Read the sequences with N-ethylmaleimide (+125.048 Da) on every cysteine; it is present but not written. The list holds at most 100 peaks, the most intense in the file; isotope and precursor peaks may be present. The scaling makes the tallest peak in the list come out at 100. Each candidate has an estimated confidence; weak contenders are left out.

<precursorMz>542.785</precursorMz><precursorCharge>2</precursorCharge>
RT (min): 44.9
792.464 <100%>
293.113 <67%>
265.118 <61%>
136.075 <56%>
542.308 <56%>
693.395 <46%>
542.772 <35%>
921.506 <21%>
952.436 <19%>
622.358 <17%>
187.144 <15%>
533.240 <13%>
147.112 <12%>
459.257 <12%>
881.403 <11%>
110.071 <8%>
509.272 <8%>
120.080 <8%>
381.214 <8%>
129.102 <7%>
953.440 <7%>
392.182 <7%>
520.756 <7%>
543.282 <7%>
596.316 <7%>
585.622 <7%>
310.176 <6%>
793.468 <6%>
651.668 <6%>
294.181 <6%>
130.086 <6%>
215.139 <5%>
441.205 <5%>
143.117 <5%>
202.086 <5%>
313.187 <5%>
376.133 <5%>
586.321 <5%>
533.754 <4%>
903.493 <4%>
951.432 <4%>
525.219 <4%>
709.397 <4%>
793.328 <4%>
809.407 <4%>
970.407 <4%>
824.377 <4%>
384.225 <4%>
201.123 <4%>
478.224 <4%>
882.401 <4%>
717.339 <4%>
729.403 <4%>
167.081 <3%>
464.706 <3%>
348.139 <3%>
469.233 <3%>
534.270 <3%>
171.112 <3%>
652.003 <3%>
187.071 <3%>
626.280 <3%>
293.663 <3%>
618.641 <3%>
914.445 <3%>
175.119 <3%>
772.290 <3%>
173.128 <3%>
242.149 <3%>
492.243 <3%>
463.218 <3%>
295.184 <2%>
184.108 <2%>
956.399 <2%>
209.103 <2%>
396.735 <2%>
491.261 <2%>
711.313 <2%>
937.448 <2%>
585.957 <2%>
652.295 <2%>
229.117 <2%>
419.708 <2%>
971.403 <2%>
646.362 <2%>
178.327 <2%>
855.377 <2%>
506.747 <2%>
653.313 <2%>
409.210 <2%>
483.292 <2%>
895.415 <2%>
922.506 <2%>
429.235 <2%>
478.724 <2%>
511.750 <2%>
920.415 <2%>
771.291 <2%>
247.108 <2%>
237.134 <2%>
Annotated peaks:
* 147.112 = y1
* 310.176 = y2
* 381.214 = y3
* 509.272 = y4
* 622.358 = y5
* 693.395 = y6
* 792.464 = y7
* 396.735 = y7++
* 921.506 = y8
* 293.113 = b2
* 392.182 = b3
* 463.218 = b4
* 129.102 = y1-H2O
* 130.086 = y1-NH3
* 491.261 = y4-H2O
* 492.243 = y4-NH3
* 903.493 = y8-H2O
* 265.118 = a2
* 534.270 = precursor-NH3++
* 143.117 = int(VA-CO)
* 171.112 = int(VA)
* 201.123 = int(EV-CO)
* 229.117 = int(EV)
* 242.149 = int(LQ)
* 313.187 = int(ALQ)
* 384.225 = int(ALQA)
* 136.075 = immonium Y
* 793.468 = y7 M+1
* 922.506 = y8 M+1
Proposed peptides:
#1 YEVALQAYK (high)
Modified residues: none
Elemental formula: C51H77N11O15
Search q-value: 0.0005
Order taken from the database: none

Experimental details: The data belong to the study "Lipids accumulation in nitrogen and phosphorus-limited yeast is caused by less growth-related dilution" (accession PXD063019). Species in the dataset: Yarrowia lipolytica and Rhodotorula toruloides. The sample: strain: IFO0880; material: cells; method: label-free data-dependent acquisition, Orbitrap Fusion Lumos. Digestion protease: trypsin. Fragmentation was carried out by HCD.